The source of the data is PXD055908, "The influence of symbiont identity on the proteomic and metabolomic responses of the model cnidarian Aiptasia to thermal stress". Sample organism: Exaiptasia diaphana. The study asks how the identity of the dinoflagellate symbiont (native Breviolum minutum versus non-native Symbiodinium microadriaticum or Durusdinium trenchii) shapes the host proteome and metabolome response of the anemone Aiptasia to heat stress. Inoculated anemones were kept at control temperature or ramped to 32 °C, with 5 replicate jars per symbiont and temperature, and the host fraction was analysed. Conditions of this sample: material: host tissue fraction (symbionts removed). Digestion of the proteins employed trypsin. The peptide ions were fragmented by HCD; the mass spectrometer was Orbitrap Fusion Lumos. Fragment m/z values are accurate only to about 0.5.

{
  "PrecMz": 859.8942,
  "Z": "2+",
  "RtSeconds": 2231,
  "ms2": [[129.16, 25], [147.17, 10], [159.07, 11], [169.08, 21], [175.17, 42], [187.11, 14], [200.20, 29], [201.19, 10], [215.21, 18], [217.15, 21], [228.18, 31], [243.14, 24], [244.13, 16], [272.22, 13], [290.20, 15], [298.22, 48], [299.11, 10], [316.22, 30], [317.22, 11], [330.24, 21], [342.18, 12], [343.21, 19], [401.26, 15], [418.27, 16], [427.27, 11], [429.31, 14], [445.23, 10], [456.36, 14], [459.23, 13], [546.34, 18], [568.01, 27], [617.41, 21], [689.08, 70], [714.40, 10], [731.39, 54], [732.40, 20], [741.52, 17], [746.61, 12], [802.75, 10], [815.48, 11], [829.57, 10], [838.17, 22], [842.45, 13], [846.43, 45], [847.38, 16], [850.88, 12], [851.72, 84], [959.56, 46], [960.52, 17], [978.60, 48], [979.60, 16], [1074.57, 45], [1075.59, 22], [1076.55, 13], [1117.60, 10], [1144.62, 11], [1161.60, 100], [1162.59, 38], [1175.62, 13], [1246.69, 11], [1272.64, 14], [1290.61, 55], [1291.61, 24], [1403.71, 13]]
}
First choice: VSELESDLDNAQQDR [0.99]
Modifications: none | Theoretical neutral mass: 1717.7755 Da | Intensity explained: 53% | Cleavages seen: 12 of 14 | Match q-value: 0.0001 | Taxon: Exaiptasia diaphana | Observed mass: 1717.774 Da
Ion assignments: y10 1161.60; y11 1290.61; y6 731.39; b3-H2O 298.22; y8 959.56; y7 846.43; y9 1074.57; y1 175.17; y10 M+1 1162.59; b3 316.22; y11 M+1 1291.61; y9 M+1 1075.59; b2-H2O 169.08; y5 or a6 617.41; y6 M+1 732.40; y4 546.34; y8 M+1 960.52; y3 418.27; y7 M+1 847.38; a4 or y3-NH3 401.26; y2 290.20; b4 429.31; y11-H2O 1272.64; b2 187.11; y12 1403.71; y2-H2O 272.22; parent-H2O 2+ 850.88; a2 159.07; y6-NH3 714.40